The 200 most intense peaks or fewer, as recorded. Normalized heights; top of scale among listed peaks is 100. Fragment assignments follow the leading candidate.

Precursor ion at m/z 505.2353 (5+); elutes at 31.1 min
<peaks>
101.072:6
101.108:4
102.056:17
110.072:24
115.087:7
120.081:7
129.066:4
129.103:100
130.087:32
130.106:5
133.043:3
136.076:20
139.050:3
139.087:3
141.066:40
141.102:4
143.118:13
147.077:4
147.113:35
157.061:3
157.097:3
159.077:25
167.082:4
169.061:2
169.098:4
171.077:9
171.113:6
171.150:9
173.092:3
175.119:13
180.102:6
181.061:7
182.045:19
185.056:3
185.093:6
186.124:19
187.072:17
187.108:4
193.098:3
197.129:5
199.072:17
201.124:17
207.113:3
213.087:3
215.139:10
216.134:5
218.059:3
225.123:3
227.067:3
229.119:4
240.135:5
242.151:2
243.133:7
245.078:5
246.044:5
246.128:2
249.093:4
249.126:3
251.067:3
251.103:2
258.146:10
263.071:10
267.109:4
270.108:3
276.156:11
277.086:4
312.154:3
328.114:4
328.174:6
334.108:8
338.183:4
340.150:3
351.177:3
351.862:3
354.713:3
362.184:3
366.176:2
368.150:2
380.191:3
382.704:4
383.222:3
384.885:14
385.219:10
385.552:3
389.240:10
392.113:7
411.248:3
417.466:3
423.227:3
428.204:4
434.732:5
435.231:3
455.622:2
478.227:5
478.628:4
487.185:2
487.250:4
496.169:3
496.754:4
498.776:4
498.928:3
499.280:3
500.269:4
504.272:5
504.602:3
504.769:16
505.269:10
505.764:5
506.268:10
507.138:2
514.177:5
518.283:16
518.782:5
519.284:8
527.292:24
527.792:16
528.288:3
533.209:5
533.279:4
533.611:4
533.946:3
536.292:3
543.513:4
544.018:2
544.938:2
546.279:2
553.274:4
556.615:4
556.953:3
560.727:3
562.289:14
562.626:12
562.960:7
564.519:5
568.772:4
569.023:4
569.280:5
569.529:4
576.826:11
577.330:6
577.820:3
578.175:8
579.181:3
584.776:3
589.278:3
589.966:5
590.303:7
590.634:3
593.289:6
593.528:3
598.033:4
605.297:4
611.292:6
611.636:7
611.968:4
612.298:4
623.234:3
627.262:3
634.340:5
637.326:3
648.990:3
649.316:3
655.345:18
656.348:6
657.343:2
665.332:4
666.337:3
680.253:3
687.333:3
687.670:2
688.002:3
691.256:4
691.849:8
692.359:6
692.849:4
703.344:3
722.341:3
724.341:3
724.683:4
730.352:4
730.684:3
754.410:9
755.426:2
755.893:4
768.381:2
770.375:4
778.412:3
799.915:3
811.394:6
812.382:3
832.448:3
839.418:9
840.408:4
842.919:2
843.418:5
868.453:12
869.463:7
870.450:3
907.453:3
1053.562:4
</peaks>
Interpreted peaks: 147.113: y1+, 276.156: y2+, 389.240: y3+, 518.283: y4+, 655.345: y5+, 328.174: y5++, 754.410: y6+, 868.453: y7+, 434.732: y7++, 498.776: y8++, 1053.562: y9+, 527.292: y9++, 351.862: y9+++, 576.826: y10++, 384.885: y10+++, 634.340: y11++, 423.227: y11+++, 691.849: y12++, 755.893: y13++, 533.279: y14+++, 562.289: y15+++, 648.990: y17+++, 687.333: y18+++, 730.352: y19+++, 187.072: b2+, 334.108: b3+, 578.175: b5+, 691.256: b6+, 129.103: y1-H2O+, 130.087: y1-NH3+, 258.146: y2-H2O+, 500.269: y4-H2O+, 637.326: y5-H2O+, 907.453: y16-H2O++, 169.061: b2-H2O+, 270.108: b3-CH4SO+, 514.177: b5-CH4SO+, 627.262: b6-CH4SO+, 159.077: a2+, 351.177: int NVH, 362.184: int HEL-H2O, 366.176: int VHE, 380.191: int HEL, 392.113: int DM[+15.9949]E, 507.138: int DM[+15.9949]ED, 101.108: K immonium, 102.056: E immonium, 110.072: H immonium, 130.106: y1-H2O+ isotope, 385.219: y10+++ isotope, 385.552: y10+++ 2nd isotope, 435.231: y7++ isotope, 499.280: y8++ isotope, 519.284: y4+ isotope, 527.792: y9++ isotope, 528.288: y9++ 2nd isotope, 533.611: y14+++ isotope, 533.946: y14+++ 2nd isotope, 562.626: y15+++ isotope, 562.960: y15+++ 2nd isotope, 577.330: y10++ isotope, 579.181: b5+ isotope, 656.348: y5+ isotope, 687.670: y18+++ isotope, 688.002: y18+++ 2nd isotope, 730.684: y19+++ isotope, 869.463: y7+ isotope
Hits:
* ADM[+15.9949]EDLM[+15.9949]SSKDDVGKNVHELEK [0.99]
Share of listed intensity explained: 48%
Bonds covered: 20 of 21
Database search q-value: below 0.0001

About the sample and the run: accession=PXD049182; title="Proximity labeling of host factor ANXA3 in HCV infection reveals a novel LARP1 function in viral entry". Sample details: organism: Homo sapiens; hepatitis C virus; strain: Huh7.5; material: cell lysate streptavidin pull-down; extract: biotinylated proteins, streptavidin enrichment, in-gel trypsin digest. Proteolysis: trypsin. MS/MS on Q Exactive, fragmentation by HCD.